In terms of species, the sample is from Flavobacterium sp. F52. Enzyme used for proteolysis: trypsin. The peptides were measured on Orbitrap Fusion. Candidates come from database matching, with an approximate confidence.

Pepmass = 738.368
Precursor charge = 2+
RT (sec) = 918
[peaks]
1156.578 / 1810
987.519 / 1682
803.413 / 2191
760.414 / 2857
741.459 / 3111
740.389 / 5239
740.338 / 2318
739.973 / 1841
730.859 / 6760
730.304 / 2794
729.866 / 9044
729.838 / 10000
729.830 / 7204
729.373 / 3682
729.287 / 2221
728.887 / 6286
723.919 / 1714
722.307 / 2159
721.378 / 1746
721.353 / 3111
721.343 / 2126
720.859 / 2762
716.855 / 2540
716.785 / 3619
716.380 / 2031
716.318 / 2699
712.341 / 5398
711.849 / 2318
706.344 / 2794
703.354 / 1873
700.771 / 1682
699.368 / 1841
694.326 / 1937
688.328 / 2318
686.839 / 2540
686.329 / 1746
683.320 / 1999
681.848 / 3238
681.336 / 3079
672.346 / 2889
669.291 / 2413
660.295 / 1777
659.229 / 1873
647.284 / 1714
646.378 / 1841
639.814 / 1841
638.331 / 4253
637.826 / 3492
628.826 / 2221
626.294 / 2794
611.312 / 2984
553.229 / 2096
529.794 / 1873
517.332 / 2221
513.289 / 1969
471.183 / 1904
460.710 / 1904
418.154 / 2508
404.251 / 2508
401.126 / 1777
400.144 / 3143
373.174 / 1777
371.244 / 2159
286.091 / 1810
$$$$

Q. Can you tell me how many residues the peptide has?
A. The peptide is 13 residues long.

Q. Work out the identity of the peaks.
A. 404.251 y3 +KEK, 517.332 y4 +I, 646.378 y5 +E, 760.414 y6 +N, 529.794 y9++ +ANL, 637.826 y11++ +TD, 681.336 y12++ +S, 418.154 b4, 716.318 b7 +ANL, 1156.578 y10-NH3, 628.826 y11-H2O++, 672.346 y12-H2O++, 400.144 b4-H2O, 401.126 b4-NH3, 471.183 b5-H2O, 688.328 a7, 729.373 parent-H2O++, 729.866 parent-NH3++, 638.331 y11++ M+1

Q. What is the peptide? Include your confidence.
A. NSTDANLNEIKEK - 99%

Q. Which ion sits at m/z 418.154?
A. m/z 418.154 = b4; the first 4 residues (NSTD), charge 1+.

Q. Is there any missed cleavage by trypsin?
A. Number missed: 1, directly after K11.